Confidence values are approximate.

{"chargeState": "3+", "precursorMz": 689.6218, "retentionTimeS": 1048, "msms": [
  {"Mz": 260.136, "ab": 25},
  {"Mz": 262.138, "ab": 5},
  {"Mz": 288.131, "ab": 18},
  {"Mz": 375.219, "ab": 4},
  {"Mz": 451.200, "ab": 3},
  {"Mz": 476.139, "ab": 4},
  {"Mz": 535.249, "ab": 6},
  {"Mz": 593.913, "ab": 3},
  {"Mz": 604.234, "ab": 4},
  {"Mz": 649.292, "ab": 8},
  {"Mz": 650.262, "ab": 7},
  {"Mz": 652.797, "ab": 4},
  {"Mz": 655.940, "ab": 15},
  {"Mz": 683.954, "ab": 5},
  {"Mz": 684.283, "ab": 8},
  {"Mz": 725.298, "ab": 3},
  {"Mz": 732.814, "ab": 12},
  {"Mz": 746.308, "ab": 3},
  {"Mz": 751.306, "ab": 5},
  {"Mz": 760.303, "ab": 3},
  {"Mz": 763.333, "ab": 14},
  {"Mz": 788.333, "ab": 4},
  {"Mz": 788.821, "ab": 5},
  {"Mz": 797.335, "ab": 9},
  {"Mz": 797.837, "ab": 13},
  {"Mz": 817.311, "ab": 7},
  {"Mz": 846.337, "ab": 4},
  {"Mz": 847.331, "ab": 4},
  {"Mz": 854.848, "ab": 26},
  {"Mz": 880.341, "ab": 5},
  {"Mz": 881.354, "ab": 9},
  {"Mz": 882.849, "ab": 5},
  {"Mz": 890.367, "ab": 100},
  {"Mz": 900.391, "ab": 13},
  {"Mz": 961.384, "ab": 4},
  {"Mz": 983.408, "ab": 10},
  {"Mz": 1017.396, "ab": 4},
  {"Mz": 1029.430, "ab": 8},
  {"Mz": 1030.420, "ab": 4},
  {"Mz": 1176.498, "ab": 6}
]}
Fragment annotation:
mz,ion
262.138,y2
375.219,y3
535.249,y4
649.292,y5
763.333,y6
900.391,y7
1029.430,y8
1176.498,y9
652.797,y10^2
732.814,y11^2
797.335,y12^2
854.848,y13^2
890.367,y14^2
593.913,y14^3
983.408,y15^2
655.940,y15^3
288.131,b2
746.308,y6-17
788.333,y12-18^2
788.821,y12-17^2
846.337,y13-17^2
881.354,y14-18^2
260.136,a2
476.139,internal ADEC[+57.0215]
797.837,y12^2 iso1
Suggested sequence: TWADEC[+57.0215]KFEHNNC[+57.0215]LDK
Assignment confidence: firm
PTMs: carbamidomethylation on C6 and carbamidomethylation on C13
Bonds covered: 14 of 15
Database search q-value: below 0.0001
Observed mass: 2065.844 Da
Residues the ladder does not order: D15-K16

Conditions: Sample details: organism: Macaca fascicularis; material: sperm. The digestion used trypsin. Analysis was carried out on timsTOF Pro.